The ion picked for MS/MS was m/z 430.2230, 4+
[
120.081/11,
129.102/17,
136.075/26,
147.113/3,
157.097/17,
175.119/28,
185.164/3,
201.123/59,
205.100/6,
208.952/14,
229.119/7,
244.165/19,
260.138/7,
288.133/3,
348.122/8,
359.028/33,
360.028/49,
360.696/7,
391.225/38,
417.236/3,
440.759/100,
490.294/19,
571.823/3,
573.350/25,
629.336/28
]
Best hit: DITMDYVVAELHRR
ID confidence: 99%
Modified residues: none
Formula: C74H120N22O23S
Calculated mass: 1716.8617 Da
Explained intensity: 59%
Cleavages seen: 7 of 13
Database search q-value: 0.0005
Organism: Pseudomonas putida
Precursor neutral mass: 1716.863 Da
Peak labels: y1 = 175.12, y6²⁺ = 391.23, y7²⁺ = 440.76, y8²⁺ = 490.29, y9²⁺ = 571.82, y10²⁺ = 629.34, b2 = 229.12, a2 = 201.12, internal TMD = 348.12, imm(Y) = 136.08

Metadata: Source species: Pseudomonas putida KT2440. Sample details: strain: PaW85 (KT2440 isogenic); material: whole cells; genotype: truA deletion; medium: M9 glucose + casamino acids; time: mid-log phase. Proteins were proteolysed with trypsin. MS/MS acquired on LTQ Orbitrap XL.